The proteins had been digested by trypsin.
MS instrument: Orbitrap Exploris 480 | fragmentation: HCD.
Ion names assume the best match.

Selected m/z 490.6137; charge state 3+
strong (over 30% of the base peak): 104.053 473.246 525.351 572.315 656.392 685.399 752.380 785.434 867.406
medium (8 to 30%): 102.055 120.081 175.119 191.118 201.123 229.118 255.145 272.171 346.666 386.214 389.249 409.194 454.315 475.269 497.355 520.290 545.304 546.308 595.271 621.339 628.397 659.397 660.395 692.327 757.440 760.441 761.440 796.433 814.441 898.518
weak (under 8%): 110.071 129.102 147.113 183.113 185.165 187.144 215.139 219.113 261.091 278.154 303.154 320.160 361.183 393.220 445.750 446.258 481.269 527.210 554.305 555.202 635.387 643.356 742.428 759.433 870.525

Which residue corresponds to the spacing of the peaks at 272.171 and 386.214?
The difference is 114.043, which corresponds to asparagine (N), residue mass 114.043.

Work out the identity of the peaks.
102.055,immonium E
104.053,immonium M
175.119,y1
255.145,y2-NH3
261.091,internal-ME
272.171,y2
386.214,y3
393.220,b7++
454.315,b4
473.246,y4
497.355,a5
525.351,b5
554.305,y5-H2O
572.315,y5
628.397,a6
656.392,b6
685.399,y6
757.440,a7
785.434,b7
796.433,y7-H2O
814.441,y7
870.525,a8
898.518,b8

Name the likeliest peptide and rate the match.
RLALAMELVSNPR
How sure: almost certain
Another precursor seems to contribute: LDMTMLTR [z=2] - b2 229.118, y3 389.249, y4 520.290, y5 621.339, y6 752.380, y7 867.406